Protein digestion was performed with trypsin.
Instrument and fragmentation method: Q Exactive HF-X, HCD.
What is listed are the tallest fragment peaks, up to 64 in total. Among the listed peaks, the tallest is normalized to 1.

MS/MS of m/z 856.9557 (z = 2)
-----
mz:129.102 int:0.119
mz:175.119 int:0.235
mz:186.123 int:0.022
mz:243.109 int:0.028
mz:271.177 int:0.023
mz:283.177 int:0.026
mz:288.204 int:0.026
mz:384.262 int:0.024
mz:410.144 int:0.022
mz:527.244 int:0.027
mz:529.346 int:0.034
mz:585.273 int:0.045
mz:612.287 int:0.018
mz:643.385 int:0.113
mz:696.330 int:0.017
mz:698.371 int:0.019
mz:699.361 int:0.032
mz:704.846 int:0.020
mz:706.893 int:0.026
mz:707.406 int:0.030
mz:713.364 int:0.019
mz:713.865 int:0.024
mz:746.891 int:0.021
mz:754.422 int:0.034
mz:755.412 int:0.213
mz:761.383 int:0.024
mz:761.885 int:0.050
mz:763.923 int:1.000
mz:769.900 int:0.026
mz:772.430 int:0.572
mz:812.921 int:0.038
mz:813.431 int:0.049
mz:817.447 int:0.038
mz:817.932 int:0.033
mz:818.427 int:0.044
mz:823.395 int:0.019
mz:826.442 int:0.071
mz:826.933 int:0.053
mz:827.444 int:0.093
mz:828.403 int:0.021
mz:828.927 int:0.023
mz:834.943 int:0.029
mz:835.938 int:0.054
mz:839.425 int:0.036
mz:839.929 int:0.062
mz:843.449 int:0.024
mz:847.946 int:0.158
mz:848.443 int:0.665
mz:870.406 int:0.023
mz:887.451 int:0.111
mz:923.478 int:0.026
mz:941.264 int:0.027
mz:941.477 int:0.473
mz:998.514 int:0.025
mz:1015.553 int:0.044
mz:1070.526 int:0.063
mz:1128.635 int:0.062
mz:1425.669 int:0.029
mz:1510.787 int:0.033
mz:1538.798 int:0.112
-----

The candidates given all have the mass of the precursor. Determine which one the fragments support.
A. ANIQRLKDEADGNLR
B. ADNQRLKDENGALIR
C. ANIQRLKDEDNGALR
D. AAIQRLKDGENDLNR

B.

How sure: 99%
Assignments: 175.119 [y(1)], 243.109 [internal-NQ], 271.177 [y(2)-NH3], 288.204 [y(2)], 384.262 [y(3)-NH3], 527.244 [b(9)-NH3²⁺], 529.346 [y(5)], 585.273 [b(5)], 612.287 [b(11)-H2O²⁺], 643.385 [y(6)], 704.846 [b(13)-NH3²⁺], 706.893 [y(12)²⁺], 713.364 [b(13)²⁺], 713.865 [b(13)²⁺+i], 754.422 [y(7)-H2O], 755.412 [y(7)-NH3], 761.383 [b(14)-NH3²⁺], 763.923 [y(13)²⁺], 769.900 [b(14)²⁺], 772.430 [y(7)], 812.921 [y(14)-NH3²⁺], 826.442 [b(7)], 847.946 [precursor-H2O²⁺], 848.443 [precursor-NH3²⁺], 887.451 [y(8)], 923.478 [b(8)-H2O], 941.477 [b(8)], 998.514 [y(9)-NH3], 1015.553 [y(9)], 1070.526 [b(9)], 1128.635 [y(10)], 1510.787 [a(14)], 1538.798 [b(14)]